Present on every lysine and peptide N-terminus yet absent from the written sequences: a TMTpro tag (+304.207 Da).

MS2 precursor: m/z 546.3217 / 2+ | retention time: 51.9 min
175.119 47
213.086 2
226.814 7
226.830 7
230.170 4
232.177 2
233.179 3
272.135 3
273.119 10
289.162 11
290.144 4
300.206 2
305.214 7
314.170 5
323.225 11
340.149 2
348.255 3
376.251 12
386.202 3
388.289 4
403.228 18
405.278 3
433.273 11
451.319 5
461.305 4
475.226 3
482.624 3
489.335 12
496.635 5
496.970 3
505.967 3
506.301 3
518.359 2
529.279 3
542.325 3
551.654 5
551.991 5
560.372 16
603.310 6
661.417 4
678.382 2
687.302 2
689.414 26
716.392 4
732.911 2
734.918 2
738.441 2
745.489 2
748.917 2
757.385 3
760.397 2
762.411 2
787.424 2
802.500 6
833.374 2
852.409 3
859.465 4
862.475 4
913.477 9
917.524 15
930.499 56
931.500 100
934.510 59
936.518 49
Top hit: ALAEIDR
Confidence in the match: near certain
Competing matches: none in contention
Mods: only the fixed ones
Chemical formula: C41[13C]7H83N11[15N]2O15
Monoisotopic mass: 1090.6307 Da
Bond coverage: 6 of 6
Order not fixed by the main ion series: none
Ions assigned:
m/z 175.119: y1
m/z 272.135: y2-H2O
m/z 273.119: y2-NH3
m/z 290.144: y2
m/z 305.214: whole tag
m/z 314.170: internal-LAE
m/z 348.255: a1
m/z 376.251: b1
m/z 386.202: y3-NH3
m/z 403.228: y3
m/z 489.335: b2
m/z 560.372: b3
m/z 603.310: y5
m/z 661.417: a4
m/z 689.414: b4
m/z 716.392: y6
m/z 802.500: b5
m/z 917.524: b6

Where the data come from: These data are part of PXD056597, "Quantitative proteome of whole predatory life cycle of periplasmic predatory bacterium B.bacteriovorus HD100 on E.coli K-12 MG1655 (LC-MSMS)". Species sampled: Bdellovibrio bacteriovorus HD100. Recorded for this sample: strain: HD100 and K-12 MG1655; material: cell pellet; genotype: wild type; medium: Ca/HEPES buffer. The digest was prepared with trypsin. Mass spectrometer used: Orbitrap Fusion Lumos.